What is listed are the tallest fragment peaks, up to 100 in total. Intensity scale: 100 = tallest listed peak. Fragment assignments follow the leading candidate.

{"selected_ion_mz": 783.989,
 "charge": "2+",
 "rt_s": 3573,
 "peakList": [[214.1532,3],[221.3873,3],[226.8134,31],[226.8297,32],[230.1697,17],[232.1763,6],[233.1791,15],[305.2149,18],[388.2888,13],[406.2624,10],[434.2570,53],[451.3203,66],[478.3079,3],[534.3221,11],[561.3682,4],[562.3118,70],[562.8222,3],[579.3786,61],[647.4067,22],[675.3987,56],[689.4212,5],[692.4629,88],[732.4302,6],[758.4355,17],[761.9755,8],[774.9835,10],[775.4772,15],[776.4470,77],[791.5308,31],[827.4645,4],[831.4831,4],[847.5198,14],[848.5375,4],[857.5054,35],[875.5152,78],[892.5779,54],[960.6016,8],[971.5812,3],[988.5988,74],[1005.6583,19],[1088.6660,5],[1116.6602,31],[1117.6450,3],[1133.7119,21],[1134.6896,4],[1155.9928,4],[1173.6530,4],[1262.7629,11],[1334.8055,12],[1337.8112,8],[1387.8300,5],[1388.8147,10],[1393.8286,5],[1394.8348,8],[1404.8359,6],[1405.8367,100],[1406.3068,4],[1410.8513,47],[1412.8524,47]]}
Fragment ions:
* 451.3203 = y1 +K[TMTpro]
* 579.3786 = y2 +Q
* 692.4629 = y3 +I
* 791.5308 = y4 +V
* 892.5779 = y5 +T
* 1005.6583 = y6 +I
* 1133.7119 = y7 +Q
* 434.2570 = b1 +[TMTpro]-E
* 562.3118 = b2 +Q
* 675.3987 = b3 +I
* 776.4470 = b4 +T
* 875.5152 = b5 +V
* 988.5988 = b6 +I
* 1116.6602 = b7 +Q
* 561.3682 = y2-H2O
* 758.4355 = b4-H2O
* 857.5054 = b5-H2O
* 971.5812 = b6-NH3
* 406.2624 = a1
* 534.3221 = a2
* 647.4067 = a3
* 847.5198 = a5
* 960.6016 = a6
* 1088.6660 = a7
* 774.9835 = precursor-H2O(2+)
* 775.4772 = precursor-NH3(2+)
* 305.2149 = whole tag
Interpretation: [TMTpro]-EQITVIQK[TMTpro]
Confidence: 99%
Other possibilities: -
PTMs: a TMTpro tag on the N-terminus and a TMTpro tag on K8; Chemical formula: C58[13C]14H125N13[15N]4O20; Calculated mass: 1565.9638 Da; Bonds covered: 7 of 7; Protein match: Acriflavin resistance protein (acrD, Q6MP63); Residues: 308-315; Measured neutral mass: 1565.963 Da; Order not fixed by the main ion series: none

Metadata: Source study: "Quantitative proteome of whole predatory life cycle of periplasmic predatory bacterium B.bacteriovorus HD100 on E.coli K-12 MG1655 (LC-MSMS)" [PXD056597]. The sample comes from Bdellovibrio bacteriovorus HD100. Sample details: strain: HD100 and K-12 MG1655; material: cell pellet; genotype: wild type; medium: Ca/HEPES buffer. Peptides were produced with trypsin as the protease. The mass spectrometer used for acquisition was Orbitrap Fusion Lumos.